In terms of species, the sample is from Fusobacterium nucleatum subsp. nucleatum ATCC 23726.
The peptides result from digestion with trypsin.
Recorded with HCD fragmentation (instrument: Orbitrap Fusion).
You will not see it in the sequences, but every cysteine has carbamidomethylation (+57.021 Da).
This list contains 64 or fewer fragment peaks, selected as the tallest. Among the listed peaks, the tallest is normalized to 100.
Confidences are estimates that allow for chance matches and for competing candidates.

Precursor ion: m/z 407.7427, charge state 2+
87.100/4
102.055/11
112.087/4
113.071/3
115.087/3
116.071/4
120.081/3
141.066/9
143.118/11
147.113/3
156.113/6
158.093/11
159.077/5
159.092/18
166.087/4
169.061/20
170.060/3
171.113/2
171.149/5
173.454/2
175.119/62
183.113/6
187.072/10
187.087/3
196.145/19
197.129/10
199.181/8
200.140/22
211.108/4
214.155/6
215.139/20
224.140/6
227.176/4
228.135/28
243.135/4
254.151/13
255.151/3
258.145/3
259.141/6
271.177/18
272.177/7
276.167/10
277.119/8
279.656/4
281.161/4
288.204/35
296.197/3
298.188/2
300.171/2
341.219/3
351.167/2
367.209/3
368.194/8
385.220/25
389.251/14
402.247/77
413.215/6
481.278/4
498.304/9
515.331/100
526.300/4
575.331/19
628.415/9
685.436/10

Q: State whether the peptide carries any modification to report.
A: The answer is no.

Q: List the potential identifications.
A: EGILNIR (0.99)

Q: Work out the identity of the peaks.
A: y4 at 515.331, y3 at 402.247, y1 at 175.119, y2 at 288.204, internal-LN at 228.135, y3-NH3 at 385.220, internal-LN-CO at 200.140, b2-H2O at 169.061, y2-NH3 at 271.177, y1-NH3 at 158.093, internal-GI-CO at 143.118, a1 at 102.055, b2 at 187.072, y6 at 685.436, y4-NH3 at 498.304, y5 at 628.415, internal-IL-CO at 199.181, a2 at 159.077, internal-IL at 227.176, immonium R-NH3 at 112.087, internal-ILN at 341.219, internal-GI at 171.113

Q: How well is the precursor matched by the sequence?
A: The error is 0.0 ppm relative to the theoretical m/z of 407.7427.

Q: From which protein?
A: Glycosyltransferase, group 1 family protein (HMPREF0397_1952, D5RFG7), residues 271 to 277.